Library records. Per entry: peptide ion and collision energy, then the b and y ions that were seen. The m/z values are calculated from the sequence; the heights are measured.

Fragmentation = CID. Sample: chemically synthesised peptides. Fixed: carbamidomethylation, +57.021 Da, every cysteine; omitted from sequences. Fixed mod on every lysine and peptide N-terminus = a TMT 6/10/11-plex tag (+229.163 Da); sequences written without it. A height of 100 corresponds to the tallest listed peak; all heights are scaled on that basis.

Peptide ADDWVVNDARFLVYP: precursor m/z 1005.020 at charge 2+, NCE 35
301.207   2 = b1, 416.234   8 = b2, 531.261   27 = b3, 686.346   4 = b10 2+, 717.341   7 = b4
759.881   5 = b11 2+, 794.456   2 = y6, 797.407   1 = y13 2+, 816.409   33 = b5, 865.493   90 = y7
915.477   10 = b6, 947.488   100 = b14 2+, 980.520   2 = y8, 1029.520   1 = b7, 1094.563   3 = y9
1144.547   45 = b8, 1193.631   6 = y10, 1215.584   1 = b9, 1292.700   3 = y11, 1478.779   21 = y12
1593.806   6 = y13, 1708.833   1 = y14, 1730.906   3 = b13

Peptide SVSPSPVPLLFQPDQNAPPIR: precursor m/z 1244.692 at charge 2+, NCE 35
416.271   13 = b2, 482.309   14 = y4, 503.303   27 = b3, 553.346   7 = y5, 600.355   2 = b4
667.389   5 = y6, 687.387   25 = b5, 754.915   3 = y13 2+, 784.440   3 = b6, 795.447   77 = y7
803.441   4 = y14 2+, 852.975   1 = y15 2+, 883.509   69 = b7, 910.474   3 = y8, 980.561   4 = b8
993.544   6 = y18 2+, 1007.527   64 = y9, 1037.060   2 = y19 2+, 1086.594   2 = y20 2+, 1093.646   16 = b9
1135.585   17 = y10, 1206.729   24 = b10, 1282.654   33 = y11, 1353.798   20 = b11, 1395.738   22 = y12
1481.857   32 = b12, 1508.822   4 = y13, 1605.875   100 = y14, 1693.936   32 = b14, 1704.943   2 = y15
1801.996   28 = y16, 1821.995   2 = b15, 1889.028   5 = y17, 1936.038   3 = b16, 1986.081   30 = y18

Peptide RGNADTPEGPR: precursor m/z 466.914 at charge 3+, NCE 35
175.119   7 = y1, 272.172   2 = y2, 278.148   7 = y5 2+, 279.172   2 = b3 2+, 314.690   2 = b4 2+
328.672   2 = y6 2+, 329.193   33 = y3, 372.204   100 = b5 2+, 386.271   2 = b1, 421.704   2 = y8 2+
422.727   11 = b6 2+, 443.293   3 = b2, 458.236   22 = y4, 471.254   1 = b7 2+, 535.775   34 = b8 2+
555.289   21 = y5, 557.336   2 = b3, 564.286   8 = b9 2+, 612.812   11 = b10 2+, 628.373   1 = b4
656.336   26 = y6, 743.400   3 = b5, 771.363   1 = y7, 844.447   2 = b6

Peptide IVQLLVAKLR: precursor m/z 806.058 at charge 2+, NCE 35
288.203   37 = y2, 343.254   37 = b1, 408.287   1 = y5 2+, 442.323   36 = b2, 464.829   47 = y6 2+
521.371   4 = y7 2+, 570.381   60 = b3, 585.400   3 = y8 2+, 634.934   19 = y9 2+, 645.461   19 = y3
662.460   58 = b8 2+, 683.465   55 = b4, 716.498   41 = y4, 719.002   33 = b9 2+, 796.549   100 = b5
815.566   29 = y5, 895.618   36 = b6, 928.651   53 = y6, 966.655   12 = b7, 1041.735   32 = y7
1169.793   59 = y8, 1268.862   88 = y9, 1323.913   14 = b8, 1436.997   29 = b9